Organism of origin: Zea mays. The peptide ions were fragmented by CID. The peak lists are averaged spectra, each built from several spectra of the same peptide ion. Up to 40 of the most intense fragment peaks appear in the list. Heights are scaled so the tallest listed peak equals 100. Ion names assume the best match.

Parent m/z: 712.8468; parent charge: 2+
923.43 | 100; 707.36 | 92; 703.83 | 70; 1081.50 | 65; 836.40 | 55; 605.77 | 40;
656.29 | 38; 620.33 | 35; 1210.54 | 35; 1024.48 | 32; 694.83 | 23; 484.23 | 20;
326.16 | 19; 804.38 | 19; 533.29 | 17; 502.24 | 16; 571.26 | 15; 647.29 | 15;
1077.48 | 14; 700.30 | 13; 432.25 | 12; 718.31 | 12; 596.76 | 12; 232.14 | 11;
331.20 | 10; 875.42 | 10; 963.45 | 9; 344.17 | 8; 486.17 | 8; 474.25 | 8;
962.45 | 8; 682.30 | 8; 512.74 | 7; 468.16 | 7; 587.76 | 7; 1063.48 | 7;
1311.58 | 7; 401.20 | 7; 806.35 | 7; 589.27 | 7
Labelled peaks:
  232.14 y2
  326.16 b3-H2O
  331.20 y3
  344.17 b3
  401.20 b4
  432.25 y4
  474.25 a5
  484.23 b5-H2O
  502.24 b5
  512.74 y10++
  533.29 y5
  571.26 b6-H2O
  589.27 b6
  596.76 y12-H2O++
  605.77 y12++
  620.33 y6
  647.29 y13-H2O++
  656.29 y13++
  700.30 b7-H2O
  703.83 p-H2O++
  707.36 y7
  718.31 b7
  836.40 y8
  923.43 y9
  1024.48 y10
  1063.48 y11-H2O
  1081.50 y11
  1210.54 y12
  1311.58 y13
Putative peptide: LTEGTSESSTTVGR
ID confidence: high
Formula: C56H97N17O26
Theoretical neutral mass: 1423.6791 Da
Explained intensity: 87%
Residues the ladder does not order: G13-R14